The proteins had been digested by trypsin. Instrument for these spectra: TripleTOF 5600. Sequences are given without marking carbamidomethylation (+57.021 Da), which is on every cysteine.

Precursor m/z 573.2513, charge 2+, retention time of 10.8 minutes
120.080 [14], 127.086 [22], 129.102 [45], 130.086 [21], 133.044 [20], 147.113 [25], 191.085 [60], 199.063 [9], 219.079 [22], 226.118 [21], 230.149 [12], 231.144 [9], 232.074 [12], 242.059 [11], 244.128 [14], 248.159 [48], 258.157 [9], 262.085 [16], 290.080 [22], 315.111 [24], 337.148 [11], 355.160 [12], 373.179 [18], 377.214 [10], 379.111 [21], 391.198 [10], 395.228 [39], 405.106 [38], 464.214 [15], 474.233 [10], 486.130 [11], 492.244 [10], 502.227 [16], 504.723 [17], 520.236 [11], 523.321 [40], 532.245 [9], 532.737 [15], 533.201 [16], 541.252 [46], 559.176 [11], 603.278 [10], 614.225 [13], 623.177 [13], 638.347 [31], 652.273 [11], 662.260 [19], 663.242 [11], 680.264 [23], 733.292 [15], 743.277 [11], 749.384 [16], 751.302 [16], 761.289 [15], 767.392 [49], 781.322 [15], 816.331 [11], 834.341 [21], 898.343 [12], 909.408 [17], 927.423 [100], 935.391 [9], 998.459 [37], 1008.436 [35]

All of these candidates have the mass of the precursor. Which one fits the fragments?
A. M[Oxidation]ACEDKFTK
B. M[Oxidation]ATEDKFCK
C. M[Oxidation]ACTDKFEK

Choice A (M[Oxidation]ACEDKFTK). b and y ions matched: 13 for A, 5 for B and 7 for C.

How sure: 99%
Identified fragments: immonium F at 120.080; y1-H2O at 129.102; y1-NH3 at 130.086; immonium C(cam) at 133.044; y1 at 147.113; a2 at 191.085; b2 at 219.079; y2-H2O at 230.149; internal AC at 232.074; internal DK at 244.128; y2 at 248.159; internal CE-CO at 262.085; internal CE at 290.080; b3-CH4SO at 315.111; y3-H2O at 377.214; b3 at 379.111; internal DKF at 391.198; y3 at 395.228; internal CED at 405.106; y7(2+) at 464.214; internal DKFT at 492.244; internal EDKF at 520.236; y4 at 523.321; internal CEDK at 533.201; precursor-CH4SO(2+) at 541.252; b5-CH4SO at 559.176; b5 at 623.177; y5 at 638.347; y6-H2O at 749.384; y6 at 767.392; b7-CH4SO at 834.341; b7 at 898.343; y7-H2O at 909.408; y7 at 927.423; b8-CH4SO at 935.391; y8 at 998.459